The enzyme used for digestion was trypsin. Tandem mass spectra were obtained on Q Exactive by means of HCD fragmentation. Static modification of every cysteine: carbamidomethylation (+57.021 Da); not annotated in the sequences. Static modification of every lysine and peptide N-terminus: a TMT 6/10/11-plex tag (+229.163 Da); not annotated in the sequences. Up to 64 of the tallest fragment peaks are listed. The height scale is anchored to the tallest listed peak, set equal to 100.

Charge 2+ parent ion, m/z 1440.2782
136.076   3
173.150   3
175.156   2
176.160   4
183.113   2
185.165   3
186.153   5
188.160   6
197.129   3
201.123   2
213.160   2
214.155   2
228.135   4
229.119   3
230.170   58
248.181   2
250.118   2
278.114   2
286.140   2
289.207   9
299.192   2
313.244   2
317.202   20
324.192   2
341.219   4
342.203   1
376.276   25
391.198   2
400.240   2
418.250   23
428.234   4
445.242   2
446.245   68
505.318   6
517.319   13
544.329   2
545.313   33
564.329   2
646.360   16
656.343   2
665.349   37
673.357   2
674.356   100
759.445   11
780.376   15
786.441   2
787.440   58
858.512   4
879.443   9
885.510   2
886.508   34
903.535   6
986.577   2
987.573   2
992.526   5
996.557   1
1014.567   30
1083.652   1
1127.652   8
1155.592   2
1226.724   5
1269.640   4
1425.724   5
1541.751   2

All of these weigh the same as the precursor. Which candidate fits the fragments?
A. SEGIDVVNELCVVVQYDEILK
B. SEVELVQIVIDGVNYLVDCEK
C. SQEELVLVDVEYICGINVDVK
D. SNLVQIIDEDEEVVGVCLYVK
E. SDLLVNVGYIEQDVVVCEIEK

SEVELVQIVIDGVNYLVDCEK, choice B.

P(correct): 99%
Peak assignments:
674.36 b4
446.25 b2
230.17 tag ion
787.44 b5
665.35 y3
886.51 b6
545.31 b3
1014.57 b7
376.28 y1
418.25 a2
317.20 b1
646.36 a4
780.38 y4
517.32 a3
759.45 a5
289.21 a1
879.44 y5
1127.65 b8
505.32 y2
1425.72 y10
992.53 y6
1226.72 b9
858.51 a6
341.22 LVQ internal
428.23 b2-H2O
228.14 VQ internal
1269.64 y8
229.12 EV internal
185.17 LV-CO internal
136.08 imm(Y)
324.19 VEL-H2O internal
1155.59 y7
656.34 b4-H2O
213.16 LV internal
201.12 EV-CO internal
278.11 NY internal
250.12 NY-CO internal
986.58 a7
391.20 NYL internal
286.14 IDG internal
996.56 b7-H2O
342.20 VEL internal